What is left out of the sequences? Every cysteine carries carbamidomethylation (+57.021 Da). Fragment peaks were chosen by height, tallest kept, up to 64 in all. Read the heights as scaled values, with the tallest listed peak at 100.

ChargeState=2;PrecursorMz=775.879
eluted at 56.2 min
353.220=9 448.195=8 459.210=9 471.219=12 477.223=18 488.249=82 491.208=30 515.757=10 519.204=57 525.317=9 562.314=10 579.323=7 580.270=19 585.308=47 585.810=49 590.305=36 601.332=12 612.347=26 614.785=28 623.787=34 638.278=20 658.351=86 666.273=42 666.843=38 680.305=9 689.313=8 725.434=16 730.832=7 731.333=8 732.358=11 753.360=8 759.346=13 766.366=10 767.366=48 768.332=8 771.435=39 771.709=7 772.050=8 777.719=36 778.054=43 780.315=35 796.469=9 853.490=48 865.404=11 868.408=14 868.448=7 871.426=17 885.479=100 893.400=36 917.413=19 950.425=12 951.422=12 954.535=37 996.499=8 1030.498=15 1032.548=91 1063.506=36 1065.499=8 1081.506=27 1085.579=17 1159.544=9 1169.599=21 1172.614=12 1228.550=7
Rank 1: SMYHFNIGIPTDR (confidence 0.50); else SMYHFNIGLPTDR (confidence 0.50)
Mass alone cannot separate the I and L versions.
What each peak is (top candidate): 471.219 [y4-NH3], 488.249 [y4], 491.208 [a4], 519.204 [b4], 585.308 [y10(2+)], 585.810 [y10(2+)+i], 601.332 [y5], 638.278 [a5], 658.351 [y6], 666.273 [b5], 666.843 [y11(2+)], 680.305 [b12-NH3(2+)], 732.358 [y12(2+)], 767.366 [prec-NH3(2+)], 771.435 [y7], 780.315 [b6], 865.404 [a7], 868.448 [y8-NH3], 885.479 [y8], 893.400 [b7], 950.425 [b8], 951.422 [b8+i], 1032.548 [y9], 1063.506 [b9], 1169.599 [y10]

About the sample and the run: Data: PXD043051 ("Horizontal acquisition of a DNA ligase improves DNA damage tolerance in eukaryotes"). Sample origin: Adineta vaga. The sample: material: whole animal soluble protein extract. Protease: trypsin. Acquisition was done on timsTOF Pro.